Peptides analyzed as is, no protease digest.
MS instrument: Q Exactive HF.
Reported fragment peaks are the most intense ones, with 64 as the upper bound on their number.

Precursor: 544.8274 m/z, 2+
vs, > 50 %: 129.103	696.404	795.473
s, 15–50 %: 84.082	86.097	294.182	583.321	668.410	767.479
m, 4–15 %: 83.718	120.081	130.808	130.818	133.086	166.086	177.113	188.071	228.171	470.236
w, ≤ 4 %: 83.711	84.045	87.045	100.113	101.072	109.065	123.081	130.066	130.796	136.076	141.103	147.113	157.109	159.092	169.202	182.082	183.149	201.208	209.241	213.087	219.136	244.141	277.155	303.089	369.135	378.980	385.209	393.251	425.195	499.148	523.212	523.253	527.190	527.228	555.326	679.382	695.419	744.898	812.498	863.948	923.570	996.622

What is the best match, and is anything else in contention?
RSPEILVKF, 99%

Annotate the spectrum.
m/z 166.086: y1
m/z 294.182: y2
m/z 393.251: y3
m/z 244.141: b2
m/z 470.236: b4
m/z 583.321: b5
m/z 696.404: b6
m/z 795.473: b7
m/z 923.570: b8
m/z 277.155: y2-NH3
m/z 679.382: b6-NH3
m/z 555.326: a5
m/z 668.410: a6
m/z 767.479: a7
m/z 228.171: internal-VK
m/z 84.045: immonium E-H2O
m/z 84.082: immonium K-NH3
m/z 86.097: immonium L/I
m/z 120.081: immonium F

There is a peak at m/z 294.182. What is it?
The ion observed at m/z 294.182 is y2. It represents the last 2 residues (KF), charge 1+.